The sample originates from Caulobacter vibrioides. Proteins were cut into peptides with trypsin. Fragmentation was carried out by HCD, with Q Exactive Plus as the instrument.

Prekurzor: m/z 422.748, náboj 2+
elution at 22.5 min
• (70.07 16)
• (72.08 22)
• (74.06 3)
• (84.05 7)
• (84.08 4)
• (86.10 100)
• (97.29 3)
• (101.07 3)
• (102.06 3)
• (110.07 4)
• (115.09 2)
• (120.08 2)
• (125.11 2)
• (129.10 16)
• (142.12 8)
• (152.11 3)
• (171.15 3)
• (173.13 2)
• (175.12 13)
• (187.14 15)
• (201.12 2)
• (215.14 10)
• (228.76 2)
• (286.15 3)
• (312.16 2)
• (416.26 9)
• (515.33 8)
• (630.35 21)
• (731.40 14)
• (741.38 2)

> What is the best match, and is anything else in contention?
LTDVLQR, confident, 99%

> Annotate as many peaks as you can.
72.08  imm(V)
74.06  imm(T)
84.05  imm(Q-NH3)
86.10  imm(L/I)
101.07  imm(Q)
175.12  y1
187.14  a2
215.14  b2
286.15  y2-NH3
312.16  b3-H2O
416.26  y3
515.33  y4
630.35  y5
731.40  y6

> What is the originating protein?
Phosphoribosyl-ATP pyrophosphatase (hisE, B8GW16), residues 5 to 11.